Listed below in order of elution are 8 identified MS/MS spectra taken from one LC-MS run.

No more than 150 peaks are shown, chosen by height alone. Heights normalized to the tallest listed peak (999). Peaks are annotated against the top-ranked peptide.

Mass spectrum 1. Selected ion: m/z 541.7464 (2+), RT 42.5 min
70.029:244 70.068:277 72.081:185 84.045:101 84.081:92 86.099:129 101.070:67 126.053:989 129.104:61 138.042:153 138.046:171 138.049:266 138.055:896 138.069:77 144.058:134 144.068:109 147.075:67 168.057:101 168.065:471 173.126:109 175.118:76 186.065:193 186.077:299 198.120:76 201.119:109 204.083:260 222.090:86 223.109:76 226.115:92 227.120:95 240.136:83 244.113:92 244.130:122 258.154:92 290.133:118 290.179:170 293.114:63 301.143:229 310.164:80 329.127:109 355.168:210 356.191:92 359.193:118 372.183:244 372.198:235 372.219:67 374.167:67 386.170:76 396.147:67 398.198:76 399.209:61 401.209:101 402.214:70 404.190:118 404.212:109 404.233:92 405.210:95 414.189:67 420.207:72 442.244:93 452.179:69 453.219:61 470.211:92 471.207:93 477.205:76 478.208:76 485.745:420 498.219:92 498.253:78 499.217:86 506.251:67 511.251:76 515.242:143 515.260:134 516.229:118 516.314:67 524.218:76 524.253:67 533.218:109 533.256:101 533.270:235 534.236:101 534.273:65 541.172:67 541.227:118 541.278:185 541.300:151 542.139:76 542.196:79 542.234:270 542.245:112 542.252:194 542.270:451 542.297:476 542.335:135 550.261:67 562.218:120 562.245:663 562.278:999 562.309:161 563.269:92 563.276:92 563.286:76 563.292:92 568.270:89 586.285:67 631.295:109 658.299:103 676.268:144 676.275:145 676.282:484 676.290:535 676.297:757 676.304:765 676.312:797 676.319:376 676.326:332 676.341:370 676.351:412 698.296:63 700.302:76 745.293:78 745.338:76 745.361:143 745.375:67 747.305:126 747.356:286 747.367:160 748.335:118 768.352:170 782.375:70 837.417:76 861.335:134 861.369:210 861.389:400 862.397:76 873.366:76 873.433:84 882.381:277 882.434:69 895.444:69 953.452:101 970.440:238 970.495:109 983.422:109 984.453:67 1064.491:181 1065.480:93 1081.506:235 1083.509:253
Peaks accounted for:
m/z 568.270: y4
m/z 768.352: y6
m/z 882.381: y7
m/z 983.422: y8
m/z 201.119: b2
m/z 515.242: b5
m/z 129.104: y1-H2O
m/z 258.154: y2-H2O
m/z 550.261: y4-H2O
m/z 498.219: b5-NH3
m/z 173.126: a2
m/z 533.256: parent-NH3^2
m/z 72.081: imm V
m/z 84.045: imm E-H2O
m/z 84.081: imm K-NH3
Sequence: VTNAEEYEK
How sure: 0.90
Other possibilities: none
Matched intensity: 7%
Measured neutral mass: 1081.478 Da
Order not fixed by the main ion series: A4-E5, E6-K9

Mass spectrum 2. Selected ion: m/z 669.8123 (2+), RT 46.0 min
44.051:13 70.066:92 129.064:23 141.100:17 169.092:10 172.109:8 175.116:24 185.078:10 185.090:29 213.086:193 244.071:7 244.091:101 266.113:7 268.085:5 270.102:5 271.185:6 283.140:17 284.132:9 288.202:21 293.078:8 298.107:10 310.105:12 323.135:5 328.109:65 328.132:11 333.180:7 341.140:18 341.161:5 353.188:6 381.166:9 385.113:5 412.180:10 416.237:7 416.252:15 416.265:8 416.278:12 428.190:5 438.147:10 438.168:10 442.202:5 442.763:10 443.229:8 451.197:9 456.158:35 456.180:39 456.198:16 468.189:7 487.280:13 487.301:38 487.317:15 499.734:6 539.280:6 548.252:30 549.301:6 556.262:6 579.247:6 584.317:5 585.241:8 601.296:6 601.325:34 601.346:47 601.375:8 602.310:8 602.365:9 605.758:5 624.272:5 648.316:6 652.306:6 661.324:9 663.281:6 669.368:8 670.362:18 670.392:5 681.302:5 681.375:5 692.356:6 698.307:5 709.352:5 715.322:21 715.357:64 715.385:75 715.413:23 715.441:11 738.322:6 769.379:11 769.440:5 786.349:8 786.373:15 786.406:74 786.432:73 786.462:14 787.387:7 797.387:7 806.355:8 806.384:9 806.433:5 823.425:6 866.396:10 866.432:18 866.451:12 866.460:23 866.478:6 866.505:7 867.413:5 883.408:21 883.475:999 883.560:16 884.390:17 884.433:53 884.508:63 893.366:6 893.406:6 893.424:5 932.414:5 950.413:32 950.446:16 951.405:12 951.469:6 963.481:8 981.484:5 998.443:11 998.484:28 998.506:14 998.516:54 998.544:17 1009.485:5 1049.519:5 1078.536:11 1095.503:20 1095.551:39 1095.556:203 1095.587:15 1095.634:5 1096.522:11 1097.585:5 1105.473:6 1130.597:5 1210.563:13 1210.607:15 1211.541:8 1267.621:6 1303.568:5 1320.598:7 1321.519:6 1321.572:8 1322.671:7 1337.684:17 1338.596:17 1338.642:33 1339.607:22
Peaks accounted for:
m/z 175.116: y1
m/z 288.202: y2
m/z 416.252: y3
m/z 487.301: y4
m/z 601.346: y5
m/z 715.385: y6
m/z 786.432: y7
m/z 883.475: y8
m/z 998.506: y9
m/z 1095.556: y10
m/z 1210.563: y11
m/z 1267.621: y12
m/z 129.064: b2
m/z 244.091: b3
m/z 341.140: b4
m/z 456.180: b5
m/z 624.272: b7
m/z 738.322: b8
m/z 271.185: y2-NH3
m/z 584.317: y5-NH3
m/z 769.379: y7-NH3
m/z 866.451: y8-NH3
m/z 981.484: y9-NH3
m/z 1078.536: y10-NH3
m/z 539.280: y10-H2O^2
m/z 323.135: b4-H2O
m/z 438.168: b5-H2O
m/z 661.324: parent-NH3^2
m/z 1338.642: parent
m/z 185.090: int(DP-CO)
m/z 213.086: int(DP)
m/z 283.140: int(PAN)
m/z 328.109: int(DPD)
m/z 428.190: int(NNAQ)
m/z 70.066: imm P
Sequence: AGDPDPANNAQLR
How sure: 0.99
Other possibilities: none
Matched intensity: 60%
Measured neutral mass: 1337.610 Da
Order not fixed by the main ion series: none

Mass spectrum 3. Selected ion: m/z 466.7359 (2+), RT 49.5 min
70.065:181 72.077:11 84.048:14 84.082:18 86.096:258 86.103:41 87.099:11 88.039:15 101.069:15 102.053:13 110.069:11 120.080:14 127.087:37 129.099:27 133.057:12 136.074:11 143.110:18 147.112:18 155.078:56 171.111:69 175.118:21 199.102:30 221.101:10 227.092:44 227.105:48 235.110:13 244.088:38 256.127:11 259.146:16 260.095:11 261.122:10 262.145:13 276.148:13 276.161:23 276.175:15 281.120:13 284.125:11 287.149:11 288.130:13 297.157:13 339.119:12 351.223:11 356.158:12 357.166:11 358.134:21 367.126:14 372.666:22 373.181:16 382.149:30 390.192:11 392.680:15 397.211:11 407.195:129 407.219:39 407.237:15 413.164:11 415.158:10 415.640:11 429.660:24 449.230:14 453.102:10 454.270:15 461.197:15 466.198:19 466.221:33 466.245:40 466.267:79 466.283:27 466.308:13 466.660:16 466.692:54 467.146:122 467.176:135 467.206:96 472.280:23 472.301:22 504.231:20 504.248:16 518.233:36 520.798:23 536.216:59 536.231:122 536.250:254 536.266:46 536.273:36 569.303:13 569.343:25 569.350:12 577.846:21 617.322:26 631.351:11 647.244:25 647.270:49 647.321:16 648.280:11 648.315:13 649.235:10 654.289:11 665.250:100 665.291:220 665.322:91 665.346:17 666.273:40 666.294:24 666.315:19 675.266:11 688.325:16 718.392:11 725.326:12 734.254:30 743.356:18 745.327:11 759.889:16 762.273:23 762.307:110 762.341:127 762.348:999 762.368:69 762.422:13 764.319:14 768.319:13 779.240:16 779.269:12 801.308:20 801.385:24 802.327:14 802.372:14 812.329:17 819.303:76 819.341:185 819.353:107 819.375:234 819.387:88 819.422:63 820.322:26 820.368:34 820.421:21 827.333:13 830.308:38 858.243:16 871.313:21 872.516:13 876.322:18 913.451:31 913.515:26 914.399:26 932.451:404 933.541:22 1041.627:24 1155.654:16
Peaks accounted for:
m/z 175.118: y1
m/z 276.161: y2
m/z 407.219: y3
m/z 536.250: y4
m/z 665.291: y5
m/z 762.348: y6
m/z 819.375: y7
m/z 171.111: b2
m/z 397.211: b4
m/z 259.146: y2-NH3
m/z 390.192: y3-NH3
m/z 518.233: y4-H2O
m/z 647.270: y5-H2O
m/z 745.327: y6-NH3
m/z 372.666: y6-H2O^2
m/z 801.385: y7-H2O
m/z 802.327: y7-NH3
m/z 932.451: parent
m/z 127.087: int(GP-CO)
m/z 155.078: int(GP)
m/z 227.105: int(PE)
m/z 284.125: int(GPE)
m/z 413.164: int(GPEE)
m/z 70.065: imm P
m/z 86.096: imm L/I
m/z 102.053: imm E
m/z 87.099: imm L/I+i
m/z 648.280: y5-H2O+i
Sequence: LGPEEMTR
How sure: 0.99
Other possibilities: none
Matched intensity: 45%
Measured neutral mass: 931.457 Da
Order not fixed by the main ion series: none

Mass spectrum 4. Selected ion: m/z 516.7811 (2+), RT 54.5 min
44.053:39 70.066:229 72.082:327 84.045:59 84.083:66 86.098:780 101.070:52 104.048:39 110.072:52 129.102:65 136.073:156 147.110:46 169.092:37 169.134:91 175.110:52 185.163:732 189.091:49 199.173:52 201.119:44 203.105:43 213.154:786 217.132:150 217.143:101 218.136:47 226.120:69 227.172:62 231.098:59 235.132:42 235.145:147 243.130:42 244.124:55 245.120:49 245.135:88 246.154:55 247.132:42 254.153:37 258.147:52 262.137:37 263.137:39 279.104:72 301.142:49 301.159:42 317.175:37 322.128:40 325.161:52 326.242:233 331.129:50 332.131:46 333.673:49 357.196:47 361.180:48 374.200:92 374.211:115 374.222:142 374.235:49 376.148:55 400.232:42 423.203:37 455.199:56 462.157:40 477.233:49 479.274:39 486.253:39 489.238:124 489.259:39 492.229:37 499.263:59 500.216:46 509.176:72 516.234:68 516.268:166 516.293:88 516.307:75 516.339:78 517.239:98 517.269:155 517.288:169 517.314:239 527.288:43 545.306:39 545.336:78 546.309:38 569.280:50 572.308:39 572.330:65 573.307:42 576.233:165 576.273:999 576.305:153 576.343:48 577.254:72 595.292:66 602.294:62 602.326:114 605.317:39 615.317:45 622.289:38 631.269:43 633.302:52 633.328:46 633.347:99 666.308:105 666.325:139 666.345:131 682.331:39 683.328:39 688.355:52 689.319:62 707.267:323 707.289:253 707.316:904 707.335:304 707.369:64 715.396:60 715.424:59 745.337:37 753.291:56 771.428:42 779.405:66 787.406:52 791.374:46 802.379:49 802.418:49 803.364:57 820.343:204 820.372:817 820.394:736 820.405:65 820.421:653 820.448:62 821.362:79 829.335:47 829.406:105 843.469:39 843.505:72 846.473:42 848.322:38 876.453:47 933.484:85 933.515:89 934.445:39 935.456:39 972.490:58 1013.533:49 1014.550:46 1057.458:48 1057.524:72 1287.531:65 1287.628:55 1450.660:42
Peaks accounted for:
m/z 246.154: y2
m/z 374.211: y3
m/z 489.238: y4
m/z 245.120: y4^2
m/z 576.273: y5
m/z 707.316: y6
m/z 820.394: y7
m/z 933.484: y8
m/z 213.154: b2
m/z 326.242: b3
m/z 787.406: b7
m/z 357.196: y3-NH3
m/z 689.319: y6-H2O
m/z 802.379: y7-H2O
m/z 803.364: y7-NH3
m/z 185.163: a2
m/z 217.132: int(IM-CO)
m/z 227.172: int(LI)
m/z 245.135: int(IM)
m/z 462.157: int(MSDQ)
m/z 72.082: imm V
m/z 84.045: imm Q-NH3
m/z 86.098: imm L/I
m/z 101.070: imm Q
m/z 218.136: int(IM-CO)+i
Sequence: VLIMSDQAR
How sure: 0.99
Other possibilities: none
Matched intensity: 39%
Measured neutral mass: 1031.548 Da
Order not fixed by the main ion series: A8-R9

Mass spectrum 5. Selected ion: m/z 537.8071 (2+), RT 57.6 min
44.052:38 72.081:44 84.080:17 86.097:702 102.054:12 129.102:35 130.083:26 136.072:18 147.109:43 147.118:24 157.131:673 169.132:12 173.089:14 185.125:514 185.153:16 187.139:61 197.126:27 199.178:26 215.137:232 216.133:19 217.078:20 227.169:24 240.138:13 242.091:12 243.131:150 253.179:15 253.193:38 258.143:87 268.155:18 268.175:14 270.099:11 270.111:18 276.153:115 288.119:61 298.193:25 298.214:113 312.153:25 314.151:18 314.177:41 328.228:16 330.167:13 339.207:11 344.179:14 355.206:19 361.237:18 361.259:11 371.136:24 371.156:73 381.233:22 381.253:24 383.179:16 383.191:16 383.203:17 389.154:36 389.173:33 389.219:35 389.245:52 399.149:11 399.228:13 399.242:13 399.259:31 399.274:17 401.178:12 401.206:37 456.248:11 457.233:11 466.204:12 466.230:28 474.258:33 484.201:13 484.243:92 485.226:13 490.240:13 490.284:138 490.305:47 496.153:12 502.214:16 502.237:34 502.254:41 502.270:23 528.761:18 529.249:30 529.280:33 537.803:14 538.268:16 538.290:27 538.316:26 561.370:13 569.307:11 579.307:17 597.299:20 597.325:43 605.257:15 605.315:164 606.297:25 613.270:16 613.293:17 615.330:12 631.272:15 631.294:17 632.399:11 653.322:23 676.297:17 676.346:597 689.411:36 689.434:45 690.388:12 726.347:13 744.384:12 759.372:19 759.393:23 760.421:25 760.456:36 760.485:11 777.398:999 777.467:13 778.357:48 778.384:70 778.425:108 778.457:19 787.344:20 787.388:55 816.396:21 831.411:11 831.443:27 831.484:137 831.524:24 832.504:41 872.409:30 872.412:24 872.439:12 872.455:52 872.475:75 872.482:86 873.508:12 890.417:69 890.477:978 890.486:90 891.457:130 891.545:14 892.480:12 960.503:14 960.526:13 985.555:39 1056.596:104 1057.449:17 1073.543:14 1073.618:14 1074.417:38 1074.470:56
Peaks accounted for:
m/z 147.109: y1
m/z 276.153: y2
m/z 389.245: y3
m/z 490.284: y4
m/z 605.315: y5
m/z 676.346: y6
m/z 777.398: y7
m/z 890.486: y8
m/z 502.270: y9^2
m/z 185.125: b2
m/z 298.214: b3
m/z 399.259: b4
m/z 129.102: y1-H2O
m/z 130.083: y1-NH3
m/z 258.143: y2-H2O
m/z 330.167: y6-NH3^2
m/z 759.393: y7-H2O
m/z 872.475: y8-H2O
m/z 985.555: y9-H2O
m/z 381.253: b4-H2O
m/z 157.131: a2
m/z 529.280: parent-NH3^2
m/z 537.803: parent^2
m/z 173.089: int(TA)
m/z 187.139: int(LT-CO)
m/z 197.126: int(LT-H2O)
m/z 215.137: int(LT)
m/z 217.078: int(DT)
m/z 243.131: int(IE)
m/z 270.111: int(TAD-H2O)
m/z 288.119: int(TAD)
m/z 344.179: int(TIE)
m/z 401.206: int(LTAD)
m/z 84.080: imm K-NH3
m/z 86.097: imm L/I
m/z 102.054: imm E
Sequence: ALLTADTIEK
How sure: 0.99
Other possibilities: none
Matched intensity: 56%
Measured neutral mass: 1073.600 Da
Order not fixed by the main ion series: none

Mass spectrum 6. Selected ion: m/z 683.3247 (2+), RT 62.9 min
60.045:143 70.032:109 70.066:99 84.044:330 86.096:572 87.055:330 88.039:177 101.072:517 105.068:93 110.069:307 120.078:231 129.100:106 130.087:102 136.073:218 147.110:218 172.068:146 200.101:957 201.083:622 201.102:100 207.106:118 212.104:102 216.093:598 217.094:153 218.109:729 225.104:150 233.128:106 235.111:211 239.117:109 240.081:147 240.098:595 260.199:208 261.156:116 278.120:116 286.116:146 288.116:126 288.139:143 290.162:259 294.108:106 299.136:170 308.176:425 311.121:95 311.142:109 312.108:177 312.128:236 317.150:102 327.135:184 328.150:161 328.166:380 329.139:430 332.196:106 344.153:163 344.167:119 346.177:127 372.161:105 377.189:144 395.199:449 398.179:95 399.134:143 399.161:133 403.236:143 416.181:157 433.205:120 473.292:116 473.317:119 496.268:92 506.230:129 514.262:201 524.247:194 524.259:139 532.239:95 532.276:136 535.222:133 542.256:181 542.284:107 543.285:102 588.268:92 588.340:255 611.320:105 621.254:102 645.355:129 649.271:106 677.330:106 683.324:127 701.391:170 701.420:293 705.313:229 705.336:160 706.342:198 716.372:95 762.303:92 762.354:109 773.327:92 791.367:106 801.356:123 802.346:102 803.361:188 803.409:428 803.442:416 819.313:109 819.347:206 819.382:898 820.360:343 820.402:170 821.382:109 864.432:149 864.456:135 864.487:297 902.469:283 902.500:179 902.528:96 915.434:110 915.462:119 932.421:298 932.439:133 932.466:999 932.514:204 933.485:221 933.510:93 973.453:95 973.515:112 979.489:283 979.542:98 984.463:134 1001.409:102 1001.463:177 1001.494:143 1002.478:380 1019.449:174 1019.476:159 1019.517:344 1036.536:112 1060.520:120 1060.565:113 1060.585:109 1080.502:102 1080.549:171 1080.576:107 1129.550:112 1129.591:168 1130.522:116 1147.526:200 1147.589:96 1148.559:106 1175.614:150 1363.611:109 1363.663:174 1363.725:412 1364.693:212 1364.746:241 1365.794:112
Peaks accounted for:
m/z 147.110: y1
m/z 260.199: y2
m/z 473.317: y4
m/z 588.340: y5
m/z 701.420: y6
m/z 864.487: y7
m/z 979.489: y8
m/z 1080.549: y9
m/z 172.068: b2
m/z 286.116: b3
m/z 129.100: y1-H2O
m/z 130.087: y1-NH3
m/z 532.276: y9-NH3^2
m/z 87.055: a1
m/z 86.096: imm L/I
m/z 88.039: imm D
Sequence: NGNTDYLDNVIK
How sure: 0.90
Other possibilities: none
Matched intensity: 12%
Measured neutral mass: 1364.635 Da
Order not fixed by the main ion series: N1-G2, N9-V10
Probable co-eluting peptide: FSASAVSAIEAAGGK/2 at m/z 683.33, with b2 235.111, y3 261.156, y4 332.196, y5 403.236, y7 645.355, y10 902.500, y12 1060.565

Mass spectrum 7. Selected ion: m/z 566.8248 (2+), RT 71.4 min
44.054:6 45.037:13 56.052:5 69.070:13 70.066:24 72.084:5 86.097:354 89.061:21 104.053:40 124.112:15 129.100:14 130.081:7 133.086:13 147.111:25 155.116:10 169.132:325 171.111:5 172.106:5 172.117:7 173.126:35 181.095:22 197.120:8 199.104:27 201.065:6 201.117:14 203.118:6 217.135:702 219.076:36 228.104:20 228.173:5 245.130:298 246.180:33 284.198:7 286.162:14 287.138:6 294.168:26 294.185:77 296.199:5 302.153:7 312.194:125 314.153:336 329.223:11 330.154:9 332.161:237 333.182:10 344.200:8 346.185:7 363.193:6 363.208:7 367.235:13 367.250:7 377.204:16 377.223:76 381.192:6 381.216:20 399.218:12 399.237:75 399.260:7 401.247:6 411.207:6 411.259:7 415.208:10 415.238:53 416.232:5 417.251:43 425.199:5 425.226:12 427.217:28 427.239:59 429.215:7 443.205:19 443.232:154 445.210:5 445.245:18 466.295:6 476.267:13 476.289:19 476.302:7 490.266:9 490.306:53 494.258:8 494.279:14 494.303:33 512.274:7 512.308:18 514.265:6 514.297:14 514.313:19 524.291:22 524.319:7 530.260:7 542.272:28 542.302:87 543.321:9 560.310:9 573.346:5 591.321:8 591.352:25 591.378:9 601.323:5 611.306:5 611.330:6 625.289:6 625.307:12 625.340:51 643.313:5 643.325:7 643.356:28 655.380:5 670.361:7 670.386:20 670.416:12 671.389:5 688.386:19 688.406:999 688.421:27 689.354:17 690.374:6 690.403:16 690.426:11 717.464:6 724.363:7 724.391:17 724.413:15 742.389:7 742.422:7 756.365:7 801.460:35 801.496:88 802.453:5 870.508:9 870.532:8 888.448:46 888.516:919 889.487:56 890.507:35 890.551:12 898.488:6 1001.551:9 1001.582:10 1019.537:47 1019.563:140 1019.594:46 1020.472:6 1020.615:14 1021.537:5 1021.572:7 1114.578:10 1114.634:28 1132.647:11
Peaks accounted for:
m/z 147.111: y1
m/z 246.180: y2
m/z 377.223: y3
m/z 490.306: y4
m/z 591.352: y5
m/z 688.406: y6
m/z 801.496: y7
m/z 401.247: y7^2
m/z 888.516: y8
m/z 1019.563: y9
m/z 245.130: b2
m/z 332.161: b3
m/z 445.245: b4
m/z 542.302: b5
m/z 643.356: b6
m/z 129.100: y1-H2O
m/z 130.081: y1-NH3
m/z 228.173: y2-H2O
m/z 573.346: y5-H2O
m/z 670.386: y6-H2O
m/z 870.508: y8-H2O
m/z 1001.551: y9-H2O
m/z 314.153: b3-H2O
m/z 427.239: b4-H2O
m/z 524.291: b5-H2O
m/z 625.340: b6-H2O
m/z 217.135: a2
m/z 417.251: a4
m/z 514.313: a5
m/z 1132.647: parent
m/z 171.111: int(PT-CO)
m/z 181.095: int(PT-H2O)
m/z 199.104: int(PT)
m/z 201.065: int(MS-H2O)
m/z 219.076: int(MS)
m/z 294.185: int(IPT-H2O)
m/z 312.194: int(IPT)
m/z 344.200: int(LMV)
m/z 346.185: int(TLM)
m/z 399.218: int(SIPT)
m/z 429.215: int(MSIP)
m/z 443.232: int(PTLM)
m/z 70.066: imm P
m/z 72.084: imm V
m/z 86.097: imm L/I
m/z 104.053: imm M
m/z 671.389: y6-H2O+i
Sequence: IMSIPTLMVK
How sure: 0.99
Other possibilities: none
Matched intensity: 75%
Measured neutral mass: 1131.635 Da
Order not fixed by the main ion series: none

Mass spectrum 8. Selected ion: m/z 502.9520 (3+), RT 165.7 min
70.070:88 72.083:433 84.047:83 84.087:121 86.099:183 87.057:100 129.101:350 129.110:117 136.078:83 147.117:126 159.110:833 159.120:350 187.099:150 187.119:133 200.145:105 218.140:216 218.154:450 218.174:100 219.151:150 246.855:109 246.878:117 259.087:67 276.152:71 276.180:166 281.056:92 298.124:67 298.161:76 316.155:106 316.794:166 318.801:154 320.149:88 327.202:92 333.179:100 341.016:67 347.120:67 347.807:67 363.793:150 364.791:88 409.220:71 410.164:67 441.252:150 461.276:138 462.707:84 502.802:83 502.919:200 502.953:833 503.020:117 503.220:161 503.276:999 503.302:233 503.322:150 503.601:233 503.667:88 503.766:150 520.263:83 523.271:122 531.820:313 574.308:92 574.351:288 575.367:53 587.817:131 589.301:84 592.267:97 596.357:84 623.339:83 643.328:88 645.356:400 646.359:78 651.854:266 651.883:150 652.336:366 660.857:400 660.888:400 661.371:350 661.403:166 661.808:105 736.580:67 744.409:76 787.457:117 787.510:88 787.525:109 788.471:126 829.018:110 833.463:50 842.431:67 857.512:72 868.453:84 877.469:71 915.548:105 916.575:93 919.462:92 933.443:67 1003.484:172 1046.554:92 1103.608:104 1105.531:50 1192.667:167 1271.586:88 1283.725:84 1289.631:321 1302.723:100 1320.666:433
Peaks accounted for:
m/z 147.117: y1
m/z 218.154: y2
m/z 333.179: y3
m/z 461.276: y4
m/z 574.351: y5
m/z 787.457: y7
m/z 915.548: y8
m/z 531.820: y9^2
m/z 596.357: y10^2
m/z 1320.666: y11
m/z 660.857: y11^2
m/z 316.155: b3
m/z 592.267: b5
m/z 933.443: b8
m/z 1046.554: b9
m/z 587.817: b10^2
m/z 1289.631: b11
m/z 645.356: b11^2
m/z 129.101: y1-H2O
m/z 1302.723: y11-H2O
m/z 651.854: y11-H2O^2
m/z 652.336: y11-NH3^2
m/z 159.110: a2
m/z 327.202: int(NVL)
m/z 72.083: imm V
m/z 84.047: imm E-H2O
m/z 86.099: imm L/I
m/z 87.057: imm N
Sequence: SVEEFKNVLKDAK
How sure: 0.99
Other possibilities: none
Matched intensity: 39%
Measured neutral mass: 1505.834 Da
Order not fixed by the main ion series: S1-V2, N7-V8

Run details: The study characterizes membrane vesicles shed by Lactobacillus species and compares the protein content of purified vesicles with that of the producing cell pellets. Vesicles and pellets were harvested at 60 h from anaerobic MRS cultures in biological triplicate and analysed by shotgun proteomics. The sample: organism: Lactobacillus reuteri; strain: ATCC 23272; material: cell pellet; time: 60 h growth; medium: MRS broth, anaerobic. Proteolytic enzyme: trypsin. For these measurements the instrument was TripleTOF 5600.